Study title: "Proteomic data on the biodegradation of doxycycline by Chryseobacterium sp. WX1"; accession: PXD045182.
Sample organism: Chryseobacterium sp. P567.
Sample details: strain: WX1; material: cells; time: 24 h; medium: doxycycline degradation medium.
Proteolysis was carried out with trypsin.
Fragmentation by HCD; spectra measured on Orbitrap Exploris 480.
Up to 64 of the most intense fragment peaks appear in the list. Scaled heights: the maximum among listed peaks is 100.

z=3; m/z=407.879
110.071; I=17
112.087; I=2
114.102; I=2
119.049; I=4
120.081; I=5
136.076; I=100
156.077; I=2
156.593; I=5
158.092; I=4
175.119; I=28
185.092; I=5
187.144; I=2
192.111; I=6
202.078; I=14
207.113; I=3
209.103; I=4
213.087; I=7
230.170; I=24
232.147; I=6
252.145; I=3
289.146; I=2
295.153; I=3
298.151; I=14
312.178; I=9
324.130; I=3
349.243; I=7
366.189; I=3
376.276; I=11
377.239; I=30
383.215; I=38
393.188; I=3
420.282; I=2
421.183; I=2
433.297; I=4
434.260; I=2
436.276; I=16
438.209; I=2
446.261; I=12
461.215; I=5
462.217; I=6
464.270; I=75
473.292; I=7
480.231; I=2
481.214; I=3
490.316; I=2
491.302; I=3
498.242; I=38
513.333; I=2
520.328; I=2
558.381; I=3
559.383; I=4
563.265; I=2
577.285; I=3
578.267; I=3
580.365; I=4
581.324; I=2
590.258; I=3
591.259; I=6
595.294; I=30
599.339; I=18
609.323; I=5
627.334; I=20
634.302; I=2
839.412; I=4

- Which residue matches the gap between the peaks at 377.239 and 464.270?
  Gap of 87.031 observed, consistent with residue mass 87.032 for serine (S).

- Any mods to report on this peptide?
  Yes: a TMT 6/10/11-plex tag on the N-terminus.

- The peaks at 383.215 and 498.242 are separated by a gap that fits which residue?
  Gap 115.027: aspartate (D), residue mass 115.027.

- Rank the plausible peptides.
  (+229.16)-FSYPDAHR (99%)

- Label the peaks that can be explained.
  175.119: y1 +R
312.178: y2 +H
156.593: y2^2
383.215: y3 +A
192.111: y3^2
498.242: y4 +D
595.294: y5 +P
298.151: y5^2
377.239: b1 +(+229.16)-F
464.270: b2 +S
627.334: b3 +Y
839.412: b5 +PD
158.092: y1-NH3
295.153: y2-NH3
366.189: y3-NH3
480.231: y4-H2O
481.214: y4-NH3
577.285: y5-H2O
578.267: y5-NH3
289.146: y5-H2O^2
446.261: b2-H2O
609.323: b3-H2O
349.243: a1
436.276: a2
599.339: a3
185.092: internal PD-CO
209.103: internal AH
213.087: internal PD
324.130: internal DAH
421.183: internal PDAH
110.071: immonium H
112.087: immonium R-NH3
120.081: immonium F
136.076: immonium Y
230.170: tag ion

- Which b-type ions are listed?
  b1, b2, b3 and b5.